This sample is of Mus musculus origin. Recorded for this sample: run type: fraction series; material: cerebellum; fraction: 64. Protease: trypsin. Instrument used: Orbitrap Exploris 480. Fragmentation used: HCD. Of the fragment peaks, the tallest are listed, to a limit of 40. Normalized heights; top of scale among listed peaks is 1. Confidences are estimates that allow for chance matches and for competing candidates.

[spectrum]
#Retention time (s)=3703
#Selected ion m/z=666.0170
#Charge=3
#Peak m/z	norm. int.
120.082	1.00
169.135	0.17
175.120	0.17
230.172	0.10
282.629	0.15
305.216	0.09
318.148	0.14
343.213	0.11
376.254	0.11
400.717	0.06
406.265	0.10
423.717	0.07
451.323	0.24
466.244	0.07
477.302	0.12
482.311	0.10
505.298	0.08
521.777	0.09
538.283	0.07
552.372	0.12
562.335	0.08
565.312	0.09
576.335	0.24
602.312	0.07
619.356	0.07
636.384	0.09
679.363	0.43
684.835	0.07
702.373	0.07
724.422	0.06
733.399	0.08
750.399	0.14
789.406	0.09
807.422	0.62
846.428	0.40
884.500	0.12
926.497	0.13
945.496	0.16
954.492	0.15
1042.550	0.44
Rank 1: (+304.21)-TASDAGFPVGSHVQYR (confidence 0.99)
Modified residues: a TMTpro tag on the N-terminus | Theoretical neutral mass: 1995.0135 Da | Precursor mass error: +7.9 ppm | Cleavages seen: 13 of 15 | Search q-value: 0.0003 | From protein: Seizure 6-like protein 2 (Sez6l2, Q4V9Z5) | Stretches of unproven order: S3-D4, Q14-Y15
Ions assigned:
120.082  imm F
175.120  y1
305.216  cleaved tag
406.265  b1
423.717  y7^2+
466.244  y3
477.302  b2
521.777  y9^2+
565.312  y4
679.363  b4
702.373  y5
750.399  b5
789.406  y6
807.422  b6
846.428  y7
926.497  a7
945.496  y8
954.492  b7
1042.550  y9